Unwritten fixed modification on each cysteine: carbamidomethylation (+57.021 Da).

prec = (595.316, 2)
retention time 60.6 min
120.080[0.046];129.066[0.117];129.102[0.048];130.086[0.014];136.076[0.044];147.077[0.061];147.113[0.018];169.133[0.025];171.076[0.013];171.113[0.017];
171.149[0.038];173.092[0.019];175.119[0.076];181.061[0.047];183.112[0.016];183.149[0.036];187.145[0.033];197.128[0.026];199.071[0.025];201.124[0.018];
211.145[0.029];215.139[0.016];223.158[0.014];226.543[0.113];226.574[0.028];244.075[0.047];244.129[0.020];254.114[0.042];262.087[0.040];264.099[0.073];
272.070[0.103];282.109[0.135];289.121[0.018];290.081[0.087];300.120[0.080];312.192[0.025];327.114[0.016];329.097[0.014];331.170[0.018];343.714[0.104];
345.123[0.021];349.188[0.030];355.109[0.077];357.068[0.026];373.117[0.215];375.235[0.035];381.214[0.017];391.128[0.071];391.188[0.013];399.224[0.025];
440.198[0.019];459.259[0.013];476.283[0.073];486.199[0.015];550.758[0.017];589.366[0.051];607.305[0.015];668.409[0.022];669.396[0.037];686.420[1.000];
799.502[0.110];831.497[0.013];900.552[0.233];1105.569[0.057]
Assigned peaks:
175.12: y1 +R
375.24: y3 +SI
476.28: y4 +T
589.37: y5 +L
686.42: y6 +P
343.71: y6 2+
799.50: y7 +L
900.55: y8 +T
290.08: b2 +EC
391.13: b3 +T
459.26: y4-NH3
668.41: y6-H2O
669.40: y6-NH3
272.07: b2-H2O
373.12: b3-H2O
486.20: b4-H2O
262.09: a2
183.11: int. SI-H2O
183.15: int. LP-CO
187.15: int. TL-CO
197.13: int. TL-H2O
201.12: int. SI
211.15: int. LP
215.14: int. TL
312.19: int. TLP
399.22: int. PLTS
Ranked matches:
1) ECTLPLTSIR, almost certain, 99%
Modified residues: only the fixed ones; Theoretical neutral mass: 1188.6173 Da; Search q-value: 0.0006; Source protein: CoA transferase subunit B (CBS1_00050, A0AAE5XDL9); Protein positions: 155-164; Protein's organism: Fervidobacterium changbaicum; Observed mass: 1188.617 Da; Order taken from the database: E1-C2, S8-I9

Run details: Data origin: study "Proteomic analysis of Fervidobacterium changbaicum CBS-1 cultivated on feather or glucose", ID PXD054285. Source organism: Fervidobacterium changbaicum. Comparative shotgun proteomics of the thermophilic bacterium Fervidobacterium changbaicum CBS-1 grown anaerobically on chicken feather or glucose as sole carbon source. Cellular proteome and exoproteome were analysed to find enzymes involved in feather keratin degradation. Experimental condition: strain: CBS-1; genome: CP026721. For digestion, trypsin was used. Mass spectrometer: Orbitrap Exploris 480.